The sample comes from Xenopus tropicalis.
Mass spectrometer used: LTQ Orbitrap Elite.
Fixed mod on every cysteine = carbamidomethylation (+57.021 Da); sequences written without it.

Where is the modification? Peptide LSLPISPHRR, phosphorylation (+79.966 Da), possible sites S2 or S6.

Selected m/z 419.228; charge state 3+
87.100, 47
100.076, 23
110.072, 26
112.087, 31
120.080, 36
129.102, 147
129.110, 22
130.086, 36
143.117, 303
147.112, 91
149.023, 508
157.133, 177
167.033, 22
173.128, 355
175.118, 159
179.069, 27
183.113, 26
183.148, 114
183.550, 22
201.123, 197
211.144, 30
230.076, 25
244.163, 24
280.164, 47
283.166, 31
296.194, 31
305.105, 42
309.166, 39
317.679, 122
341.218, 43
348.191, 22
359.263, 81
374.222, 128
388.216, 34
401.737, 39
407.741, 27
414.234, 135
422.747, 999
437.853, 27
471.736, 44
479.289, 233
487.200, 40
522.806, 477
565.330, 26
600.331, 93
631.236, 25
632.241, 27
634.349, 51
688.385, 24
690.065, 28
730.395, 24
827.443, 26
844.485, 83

The modification is assigned to S6: LSLPIS[+79.9663]PHRR. Fits S6, not S2: b(2) at 201.123 and y(7)²⁺ at 471.736.

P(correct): 99%
Peak assignments:
- immonium H, 110.072
- immonium R-NH3, 112.087
- immonium R, 129.110
- a(2), 173.128
- y(1), 175.118
- b(2)-H2O, 183.113
- internal LP-CO, 183.148
- b(2), 201.123
- internal LP, 211.144
- y(4)²⁺, 283.166
- b(3)-H2O, 296.194
- y(5)-H3PO4²⁺, 317.679
- y(6)-H3PO4²⁺, 374.222
- y(7)-H3PO4²⁺, 422.747
- y(7)²⁺, 471.736
- y(8)-H3PO4²⁺, 479.289
- y(9)-H3PO4²⁺, 522.806
- y(4), 565.330
- y(5)-H3PO4, 634.349
- y(7)-H3PO4, 844.485